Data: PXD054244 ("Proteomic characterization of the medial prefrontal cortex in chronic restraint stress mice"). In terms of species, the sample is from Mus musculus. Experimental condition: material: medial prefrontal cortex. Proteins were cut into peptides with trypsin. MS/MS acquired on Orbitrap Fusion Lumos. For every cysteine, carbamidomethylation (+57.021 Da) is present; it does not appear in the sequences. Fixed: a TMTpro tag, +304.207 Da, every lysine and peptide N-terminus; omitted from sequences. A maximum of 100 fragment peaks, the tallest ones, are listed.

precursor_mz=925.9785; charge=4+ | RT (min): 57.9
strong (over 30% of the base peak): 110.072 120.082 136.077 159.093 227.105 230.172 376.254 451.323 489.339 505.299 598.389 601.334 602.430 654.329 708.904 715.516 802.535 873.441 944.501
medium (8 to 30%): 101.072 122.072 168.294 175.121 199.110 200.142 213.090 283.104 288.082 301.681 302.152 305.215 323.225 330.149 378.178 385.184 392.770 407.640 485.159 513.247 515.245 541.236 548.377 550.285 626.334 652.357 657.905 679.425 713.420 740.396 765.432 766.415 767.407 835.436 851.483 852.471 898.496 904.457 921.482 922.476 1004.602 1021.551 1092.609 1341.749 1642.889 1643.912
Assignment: AILLSSDGQNLVTGGDNGVVEVWQACDFK, 90%
Modified residues: only the fixed ones | Formula: C150[13C]14H260N38[15N]4O52S | Precursor error: -5.8 ppm | Protein match: Neurobeachin (Nbea, Q9EPN1) | Residues: 2857-2885 | Observed mass: 3699.885 Da
Matched peaks: y1 +K at 451.32, y2 +F at 598.39, y3 +D at 713.42, y4 +C at 873.44, y5 +A at 944.50, b1 +A at 376.25, b2 +I at 489.34, b3 +L at 602.43, b4 +L at 715.52, b5 +S at 802.54, b7 +SD at 1004.60, parent-H2O 4+ at 921.48, Imm-Q at 101.07, Imm-F at 120.08, Imm-W at 159.09, intact tag at 305.22